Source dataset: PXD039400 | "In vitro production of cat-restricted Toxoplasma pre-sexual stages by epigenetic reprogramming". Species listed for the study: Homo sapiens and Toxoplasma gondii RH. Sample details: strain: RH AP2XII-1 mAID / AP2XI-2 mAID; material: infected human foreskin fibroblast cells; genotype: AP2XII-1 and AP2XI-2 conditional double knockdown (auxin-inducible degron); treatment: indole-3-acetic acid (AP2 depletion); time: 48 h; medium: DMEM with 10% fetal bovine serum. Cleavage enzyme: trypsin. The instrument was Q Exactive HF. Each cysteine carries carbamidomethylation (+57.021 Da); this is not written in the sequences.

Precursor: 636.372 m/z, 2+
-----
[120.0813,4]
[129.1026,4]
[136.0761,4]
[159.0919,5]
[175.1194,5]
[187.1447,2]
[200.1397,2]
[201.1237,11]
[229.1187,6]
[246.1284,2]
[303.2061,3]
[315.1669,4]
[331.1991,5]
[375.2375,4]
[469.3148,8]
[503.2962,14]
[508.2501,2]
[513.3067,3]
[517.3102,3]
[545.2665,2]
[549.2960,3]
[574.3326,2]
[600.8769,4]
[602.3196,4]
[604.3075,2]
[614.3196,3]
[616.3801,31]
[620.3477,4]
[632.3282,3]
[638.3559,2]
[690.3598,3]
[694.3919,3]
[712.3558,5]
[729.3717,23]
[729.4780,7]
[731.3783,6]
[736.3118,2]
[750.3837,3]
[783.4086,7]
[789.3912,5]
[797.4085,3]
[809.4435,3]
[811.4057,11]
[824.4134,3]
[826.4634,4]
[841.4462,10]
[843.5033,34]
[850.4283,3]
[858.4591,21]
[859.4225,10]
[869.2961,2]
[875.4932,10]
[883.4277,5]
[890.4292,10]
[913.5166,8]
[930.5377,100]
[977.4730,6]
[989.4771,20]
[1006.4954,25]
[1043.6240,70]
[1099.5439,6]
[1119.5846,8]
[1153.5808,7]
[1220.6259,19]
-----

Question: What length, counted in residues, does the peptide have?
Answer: Its length is 11 residues.

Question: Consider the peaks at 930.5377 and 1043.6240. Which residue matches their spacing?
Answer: The observed gap, 113.0863, agrees with the residue mass of leucine or isoleucine (L/I), 113.0841.

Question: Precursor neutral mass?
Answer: 1270.729 Da, found by subtracting 1.00728 from the m/z and multiplying the difference by 2.

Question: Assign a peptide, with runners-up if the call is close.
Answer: EVLSNLLQTVR (prob. 99%)

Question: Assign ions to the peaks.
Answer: 930.54: y8; 1043.62: y9; 843.50: y7; 616.38: y5; 503.30: y4; 201.12: a2; 913.52: y8-NH3; 229.12: b2; 175.12: y1; 375.24: y3; 315.17: int(LSN); 513.31: y9-H2O(2+); 638.36: b6-H2O

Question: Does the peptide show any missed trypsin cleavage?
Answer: Missed sites: 0.

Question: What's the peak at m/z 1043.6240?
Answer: For m/z 1043.6240, the assignment is y9: the last 9 residues (LSNLLQTVR), charge 1+.